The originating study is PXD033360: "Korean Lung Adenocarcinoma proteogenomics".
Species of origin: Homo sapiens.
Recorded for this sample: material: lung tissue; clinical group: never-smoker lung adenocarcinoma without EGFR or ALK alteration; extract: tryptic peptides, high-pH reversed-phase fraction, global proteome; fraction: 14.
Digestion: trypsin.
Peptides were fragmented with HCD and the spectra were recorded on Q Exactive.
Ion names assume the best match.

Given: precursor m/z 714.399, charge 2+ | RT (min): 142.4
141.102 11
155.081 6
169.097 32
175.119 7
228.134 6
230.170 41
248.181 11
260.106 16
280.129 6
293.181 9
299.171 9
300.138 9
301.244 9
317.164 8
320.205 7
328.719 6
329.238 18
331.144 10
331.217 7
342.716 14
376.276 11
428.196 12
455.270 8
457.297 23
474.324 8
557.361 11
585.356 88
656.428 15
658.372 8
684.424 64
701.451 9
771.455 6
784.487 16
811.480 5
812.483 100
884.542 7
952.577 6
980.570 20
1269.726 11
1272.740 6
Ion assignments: 329.238: b1, 457.297: b2, 585.356: b3, 684.424: b4, 812.483: b5, 980.570: b7, 299.171: y3-H2O, 301.244: a1, 557.361: a3, 656.428: a4, 784.487: a5, 952.577: a7, 141.102: int PA-CO, 169.097: int PA, 228.134: int QV, 260.106: int MQ, 300.138: int PAM, 331.144: int AMQ, 428.196: int QPAM, 230.170: tag ion
Potential peptides:
* (tmt)-VQQVQPAMQAV - almost certain
Modified residues: a TMT 6/10/11-plex tag on the N-terminus; Formula: C59[13C]4H107N16[15N]O18S; Calculated monoisotopic mass: 1426.7805 Da; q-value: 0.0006; Protein: Protein Niban 2 (NIBAN2, Q96TA1); Residues: 294-304; Observed mass: 1426.783 Da; Order not fixed by the main ion series: P6-A7, M8-V11